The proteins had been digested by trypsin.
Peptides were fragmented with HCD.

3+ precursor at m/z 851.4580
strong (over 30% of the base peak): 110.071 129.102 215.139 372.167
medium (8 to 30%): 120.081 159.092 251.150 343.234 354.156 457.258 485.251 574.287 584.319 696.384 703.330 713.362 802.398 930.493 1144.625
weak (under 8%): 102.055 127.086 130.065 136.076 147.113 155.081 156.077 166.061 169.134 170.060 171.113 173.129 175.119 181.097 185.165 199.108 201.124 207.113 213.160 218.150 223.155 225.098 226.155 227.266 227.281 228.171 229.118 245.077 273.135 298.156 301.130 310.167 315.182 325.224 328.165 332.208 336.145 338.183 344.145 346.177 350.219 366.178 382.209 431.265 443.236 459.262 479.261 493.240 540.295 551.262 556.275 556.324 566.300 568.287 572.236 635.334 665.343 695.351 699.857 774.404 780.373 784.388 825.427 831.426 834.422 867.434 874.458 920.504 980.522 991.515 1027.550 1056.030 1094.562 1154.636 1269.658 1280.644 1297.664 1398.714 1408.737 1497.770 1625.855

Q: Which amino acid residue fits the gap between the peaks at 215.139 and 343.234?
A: Delta = 128.095; match: lysine (K) (residue mass 128.095).

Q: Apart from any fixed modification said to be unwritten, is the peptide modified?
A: Negative.

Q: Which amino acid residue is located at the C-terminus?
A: V (valine).

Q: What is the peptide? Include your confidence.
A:
1. FSHLVEPGLNWKPTFIDEVKPV - 0.99

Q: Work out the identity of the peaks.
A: 102.055 -> Imm-E; 110.071 -> Imm-H; 120.081 -> Imm-F; 127.086 -> internal-PG-CO; 155.081 -> internal-PG; 159.092 -> Imm-W; 171.113 -> internal-GL; 181.097 -> internal-PT-H2O; 185.165 -> internal-LV-CO; 199.108 -> internal-PT; 201.124 -> internal-VE-CO; 207.113 -> a_2+; 213.160 -> internal-LV; 215.139 -> y_2+; 223.155 -> internal-HL-CO; 225.098 -> internal-SH; 226.155 -> internal-KP; 228.171 -> internal-VK; 229.118 -> internal-VE; 245.077 -> internal-DE; 251.150 -> internal-HL; 273.135 -> internal-NW-CO; 301.130 -> internal-NW; 315.182 -> internal-WK; 325.224 -> y_3-H2O+; 328.165 -> internal-PTF-H2O; 338.183 -> internal-SHL; 343.234 -> y_3+; 344.145 -> internal-DEV; 346.177 -> internal-PTF; 350.219 -> internal-HLV; 354.156 -> b_3-H2O+; 372.167 -> b_3+; 382.209 -> internal-PGLN; 457.258 -> a_4+; 459.262 -> internal-PTFI; 479.261 -> internal-HLVE; 485.251 -> b_4+; 556.324 -> a_5+; 568.287 -> internal-PGLNW; 574.287 -> internal-PTFID; 584.319 -> b_5+; 695.351 -> b_6-H2O+; 696.384 -> internal-PGLNWK; 703.330 -> internal-PTFIDE; 713.362 -> b_6+; 867.434 -> b_8+; 920.504 -> y_16++; 980.522 -> b_9+; 991.515 -> b_17++; 1056.030 -> b_18++; 1094.562 -> b_10+; 1144.625 -> y_10+; 1280.644 -> b_11+; 1408.737 -> b_12+

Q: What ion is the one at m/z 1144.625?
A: m/z: 1144.625 | Ion: y_10+ | Description: the last 10 residues (PTFIDEVKPV), charge 1+

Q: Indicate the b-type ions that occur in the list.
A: b3, b4, b5, b6, b8, b9, b10, b11, b12, b17 and b18.

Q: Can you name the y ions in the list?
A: y2, y3, y10 and y16.

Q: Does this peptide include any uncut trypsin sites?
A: There are none.